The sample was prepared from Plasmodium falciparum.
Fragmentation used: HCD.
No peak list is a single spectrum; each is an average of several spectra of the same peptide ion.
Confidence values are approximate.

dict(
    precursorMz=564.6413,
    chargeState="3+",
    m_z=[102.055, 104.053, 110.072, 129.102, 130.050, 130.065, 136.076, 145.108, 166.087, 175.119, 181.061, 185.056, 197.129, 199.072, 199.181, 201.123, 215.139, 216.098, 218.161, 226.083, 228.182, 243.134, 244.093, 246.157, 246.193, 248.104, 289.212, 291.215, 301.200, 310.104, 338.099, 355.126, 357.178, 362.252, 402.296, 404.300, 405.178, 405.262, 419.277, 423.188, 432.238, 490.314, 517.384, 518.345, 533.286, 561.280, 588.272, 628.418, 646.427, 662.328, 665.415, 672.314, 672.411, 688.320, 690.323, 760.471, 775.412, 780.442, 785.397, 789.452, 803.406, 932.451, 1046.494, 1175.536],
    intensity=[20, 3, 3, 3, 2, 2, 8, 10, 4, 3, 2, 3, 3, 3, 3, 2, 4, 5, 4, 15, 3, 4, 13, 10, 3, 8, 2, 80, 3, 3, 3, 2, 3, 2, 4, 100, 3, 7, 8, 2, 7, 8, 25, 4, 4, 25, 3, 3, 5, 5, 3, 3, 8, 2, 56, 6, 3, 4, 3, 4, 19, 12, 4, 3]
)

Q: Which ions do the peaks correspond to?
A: immonium E 102.06 | tag ion 145.11 | internal-EL-CO 215.14 | internal-EN-CO 216.10 | a1 218.16 | internal-EN-H2O 226.08 | internal-EL 243.13 | internal-EN 244.09 | b1 246.16 | y1 291.22 | internal-LEN 357.18 | y2 404.30 | b2 432.24 | y3 517.38 | a3 533.29 | b3 561.28 | y4-H2O 628.42 | y4 646.43 | a4 662.33 | b4-H2O 672.31 | b4 690.32 | y5 760.47 | a5 775.41 | b5-H2O 785.40 | b5 803.41 | b6 932.45 | b7 1046.49 | b8 1175.54

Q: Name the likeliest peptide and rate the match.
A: (+144.10)-TWEELENEILK(+144.10) (secure, 99%)

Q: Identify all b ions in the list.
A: b1, b2, b3, b4, b5, b6, b7 and b8.

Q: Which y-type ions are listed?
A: y1, y2, y3, y4 and y5.